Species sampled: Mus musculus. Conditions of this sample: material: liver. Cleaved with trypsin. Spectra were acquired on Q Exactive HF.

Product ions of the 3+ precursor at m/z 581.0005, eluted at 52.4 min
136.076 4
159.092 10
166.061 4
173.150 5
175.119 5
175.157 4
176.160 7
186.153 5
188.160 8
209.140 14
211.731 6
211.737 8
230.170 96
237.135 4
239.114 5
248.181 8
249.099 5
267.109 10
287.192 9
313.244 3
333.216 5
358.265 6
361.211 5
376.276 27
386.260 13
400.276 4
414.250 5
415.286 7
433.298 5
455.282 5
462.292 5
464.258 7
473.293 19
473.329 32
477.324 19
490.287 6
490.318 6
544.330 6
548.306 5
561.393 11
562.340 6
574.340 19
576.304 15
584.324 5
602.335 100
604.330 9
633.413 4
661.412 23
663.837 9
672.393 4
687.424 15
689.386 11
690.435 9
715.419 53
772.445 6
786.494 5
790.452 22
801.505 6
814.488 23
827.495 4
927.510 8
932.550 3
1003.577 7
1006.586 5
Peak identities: 376.28 [y1+] | 661.41 [y3+] | 790.45 [y4+] | 927.51 [y5+] | 464.26 [y5++] | 287.19 [b1+] | 386.26 [b2+] | 473.29 [b3+] | 602.34 [b4+] | 715.42 [b5+] | 814.49 [b6+] | 772.45 [y4-H2O+] | 455.28 [b3-H2O+] | 584.32 [b4-H2O+] | 358.27 [a2+] | 574.34 [a4+] | 687.42 [a5+] | 786.49 [a6+] | 209.14 [int. VH-CO] | 237.14 [int. VH] | 239.11 [int. HE-CO] | 249.10 [int. HE-H2O] | 267.11 [int. HE] | 230.17 [intact tag]
Likeliest peptide: (tmt)-GVSEIVHEGK(succ)K(tmt) 85%
PTMs: a TMT 6/10/11-plex tag on the N-terminus, succinylation on K10 and a TMT 6/10/11-plex tag on K11; Molecular formula: C71[13C]8H131N17[15N]2O24; Source protein: Fatty acid-binding protein, liver (Fabp1, P12710); Residues: 37-47; Organism: Mus musculus